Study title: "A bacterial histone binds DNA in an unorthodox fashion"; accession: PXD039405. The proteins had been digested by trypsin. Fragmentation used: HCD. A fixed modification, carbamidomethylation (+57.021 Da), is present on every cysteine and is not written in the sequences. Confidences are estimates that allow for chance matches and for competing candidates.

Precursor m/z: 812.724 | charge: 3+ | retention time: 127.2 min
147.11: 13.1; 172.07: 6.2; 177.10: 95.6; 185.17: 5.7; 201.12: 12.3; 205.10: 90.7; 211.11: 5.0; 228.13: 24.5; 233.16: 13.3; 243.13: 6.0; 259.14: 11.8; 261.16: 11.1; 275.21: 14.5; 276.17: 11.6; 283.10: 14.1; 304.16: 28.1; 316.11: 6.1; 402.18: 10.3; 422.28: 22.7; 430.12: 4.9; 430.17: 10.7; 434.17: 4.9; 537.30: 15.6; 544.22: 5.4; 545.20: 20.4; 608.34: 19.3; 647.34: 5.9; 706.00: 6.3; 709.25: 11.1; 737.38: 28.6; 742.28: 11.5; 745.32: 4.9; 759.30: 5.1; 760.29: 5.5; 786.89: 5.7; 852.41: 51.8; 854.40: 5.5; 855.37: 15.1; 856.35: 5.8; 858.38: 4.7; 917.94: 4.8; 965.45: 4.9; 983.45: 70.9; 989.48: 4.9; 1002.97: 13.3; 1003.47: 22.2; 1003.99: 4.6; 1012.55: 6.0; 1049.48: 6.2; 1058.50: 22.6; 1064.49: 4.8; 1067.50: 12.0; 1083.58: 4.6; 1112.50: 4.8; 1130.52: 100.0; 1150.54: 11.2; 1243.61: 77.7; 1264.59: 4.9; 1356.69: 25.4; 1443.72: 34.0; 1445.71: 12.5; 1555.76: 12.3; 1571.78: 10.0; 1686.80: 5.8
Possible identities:
#1 GFVQGNFDQSLLFMDEADFKK [99%]
Modifications: none | Monoisotopic mass: 2435.1467 Da | Share of listed intensity explained: 76%
Ion assignments: 147.11 y1; 172.07 GN internal; 177.10 a2; 201.12 SL internal; 205.10 b2; 228.13 VQ internal; 233.16 LF-CO internal; 261.16 LF internal; 275.21 y2; 276.17 a3; 304.16 b3; 316.11 DEA internal; 422.28 y3; 434.17 GNFD internal; 537.30 y4; 608.34 y5; 737.38 y6; 852.41 y7; 965.45 y8-H2O; 983.45 y8; 1002.97 y17^2; 1003.47 y17^2 13C; 1058.50 y18-NH3^2; 1112.50 y9-H2O; 1130.52 y9; 1243.61 y10; 1356.69 y11; 1443.72 y12; 1571.78 y13; 1686.80 y14